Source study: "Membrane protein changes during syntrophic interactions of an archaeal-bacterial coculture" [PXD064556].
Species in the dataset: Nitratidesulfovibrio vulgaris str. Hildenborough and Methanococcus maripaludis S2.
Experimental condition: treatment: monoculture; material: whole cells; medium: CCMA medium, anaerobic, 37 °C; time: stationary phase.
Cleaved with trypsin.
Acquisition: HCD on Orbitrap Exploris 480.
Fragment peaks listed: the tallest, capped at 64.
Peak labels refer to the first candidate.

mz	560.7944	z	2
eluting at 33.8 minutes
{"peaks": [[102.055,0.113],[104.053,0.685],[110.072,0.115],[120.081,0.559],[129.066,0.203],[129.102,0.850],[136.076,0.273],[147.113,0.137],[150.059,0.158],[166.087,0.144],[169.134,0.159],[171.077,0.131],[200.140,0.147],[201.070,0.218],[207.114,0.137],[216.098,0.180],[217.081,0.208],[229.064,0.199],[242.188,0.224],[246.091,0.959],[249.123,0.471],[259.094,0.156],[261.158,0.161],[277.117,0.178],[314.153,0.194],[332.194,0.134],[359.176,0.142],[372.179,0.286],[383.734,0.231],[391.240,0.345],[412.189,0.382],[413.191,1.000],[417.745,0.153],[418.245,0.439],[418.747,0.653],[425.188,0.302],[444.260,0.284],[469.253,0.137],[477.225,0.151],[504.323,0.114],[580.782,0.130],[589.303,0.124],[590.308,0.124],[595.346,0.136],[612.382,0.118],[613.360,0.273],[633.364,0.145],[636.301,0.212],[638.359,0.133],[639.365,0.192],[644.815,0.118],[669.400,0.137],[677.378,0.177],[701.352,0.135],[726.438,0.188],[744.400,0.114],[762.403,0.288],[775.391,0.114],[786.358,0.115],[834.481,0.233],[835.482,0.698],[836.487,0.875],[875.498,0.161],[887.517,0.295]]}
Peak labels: {"246.091": "b(2)", "104.053": "imm. M", "391.240": "y(3)", "762.403": "y(6)", "229.064": "b(2)-NH3", "875.498": "y(7)", "150.059": "y(1)", "633.364": "y(5)", "359.176": "b(3)", "504.323": "y(4)", "744.400": "y(6)-H2O", "102.055": "imm. E"}
Call: MNIEEIKIM (near certain, 99%)
Mods: none
Matched intensity: 20%
Bond coverage: 6 of 8
From protein: ABC transporter ATPase subunit (MMP0272, Q6M0J8)
Observed mass: 1119.574 Da
Order not shown by the fragments: M1-N2, K7-I8